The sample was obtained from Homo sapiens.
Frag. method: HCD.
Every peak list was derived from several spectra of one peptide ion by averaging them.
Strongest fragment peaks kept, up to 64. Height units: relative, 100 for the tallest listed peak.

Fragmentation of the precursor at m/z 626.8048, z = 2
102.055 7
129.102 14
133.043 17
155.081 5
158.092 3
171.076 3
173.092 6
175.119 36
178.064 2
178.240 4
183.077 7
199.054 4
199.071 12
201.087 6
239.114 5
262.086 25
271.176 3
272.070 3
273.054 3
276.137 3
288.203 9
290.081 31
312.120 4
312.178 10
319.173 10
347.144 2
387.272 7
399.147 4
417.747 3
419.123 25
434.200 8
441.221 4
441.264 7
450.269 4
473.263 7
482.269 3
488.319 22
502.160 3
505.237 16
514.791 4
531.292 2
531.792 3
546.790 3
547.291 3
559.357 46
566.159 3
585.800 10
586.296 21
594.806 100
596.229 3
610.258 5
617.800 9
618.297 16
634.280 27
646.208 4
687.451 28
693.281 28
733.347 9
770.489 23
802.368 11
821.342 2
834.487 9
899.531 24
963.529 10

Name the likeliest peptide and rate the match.
1. C(+57.02)EEM(+15.99)KATVIR, 0.99

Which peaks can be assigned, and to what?
- 594.806: p-CH4SO 2+
- 559.357: y5
- 175.119: y1
- 290.081: b2
- 687.451: y6
- 419.123: b3
- 262.086: a2
- 899.531: y8-CH4SO
- 770.489: y7-CH4SO
- 488.319: y4
- 133.043: a1
- 618.297: p-NH3 2+
- 963.529: y8
- 288.203: y2
- 834.487: y7
- 617.800: p-H2O 2+
- 387.272: y3
- 473.263: y8-H2O 2+
- 102.055: immonium E
- 173.092: int. AT
- 155.081: int. AT-H2O
- 514.791: y9-CH4SO 2+
- 450.269: y8-CH4SO 2+
- 482.269: y8 2+
- 566.159: b4
- 417.747: y7 2+
- 276.137: int. M(+15.99)K
- 158.092: y1-NH3
- 502.160: b4-CH4SO
- 272.070: b2-H2O
- 547.291: y9 2+ 13C
- 546.790: y9 2+
- 271.176: y2-NH3

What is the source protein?
Keratin, type II cuticular Hb3 (KRT83, P78385), residues 306 to 315; number of other genes with the same peptide: 4.

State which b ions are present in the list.
b2, b3 and b4.